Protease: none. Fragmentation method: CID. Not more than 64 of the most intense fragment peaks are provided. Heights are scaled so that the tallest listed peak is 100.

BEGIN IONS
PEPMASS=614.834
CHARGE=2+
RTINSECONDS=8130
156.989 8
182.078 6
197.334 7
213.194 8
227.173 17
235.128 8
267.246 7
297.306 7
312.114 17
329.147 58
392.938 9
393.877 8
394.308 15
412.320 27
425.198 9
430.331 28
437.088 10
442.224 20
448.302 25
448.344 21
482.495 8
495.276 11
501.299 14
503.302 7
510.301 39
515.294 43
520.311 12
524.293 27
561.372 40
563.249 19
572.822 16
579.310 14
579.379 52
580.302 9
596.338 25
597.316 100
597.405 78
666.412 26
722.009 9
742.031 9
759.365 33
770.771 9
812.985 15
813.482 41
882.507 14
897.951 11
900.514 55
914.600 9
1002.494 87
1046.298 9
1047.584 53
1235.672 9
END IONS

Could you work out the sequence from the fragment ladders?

Taking the precursor at m/z 614.834 with its charge of 2+, we get a neutral mass of 1227.653 Da.

y series, C-terminal residue first, counted from water plus a proton (19.018):
y1 182.078: +163.060 = Y
y2 329.147: +147.069 = F
y4 563.249: +234.102 = a gap (could be A + Y, or F + S, or H + P, in either order)
y6 759.365: +196.116 = a gap (could be P + V, in either order)
y8 1002.494: +243.129 = a gap (could be D + K, or R + S, in either order)
The whole peptide (MH+) lies 226.17 above the last y ion, matching perhaps L/I + L/I

The b series is read from the N-terminus and starts from a proton (1.007):
b2 227.173: +226.166 = perhaps L/I + L/I
b(n) 666.412: +439.239 = an unassigned stretch
b(n) 813.482: +147.070 = F
b(n) 900.514: +87.032 = S
b(n) 1047.584: +147.070 = F
MH+ minus water minus the last b ion: 163.07 = Y

Sequence with mass gaps: [gap 226.166][gap 243.129][gap 196.116]FSFY.

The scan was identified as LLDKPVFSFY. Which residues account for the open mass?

LL accounts for the 226.166 gap (calc. 226.168).
DK accounts for the 243.129 gap (calc. 243.122).
PV accounts for the 196.116 gap (calc. 196.121).
Peptide mass: 1227.654 Da (calculated).

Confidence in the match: 99%
Identified fragments:
y1 182.08
y2 329.15
y4 563.25
y6 759.37
y8 1002.49
b2 227.17
b6 666.41
b7 813.48
b8 900.51
b9 1047.58
b9++ 524.29
b8-H2O 882.51
b9-H2O++ 515.29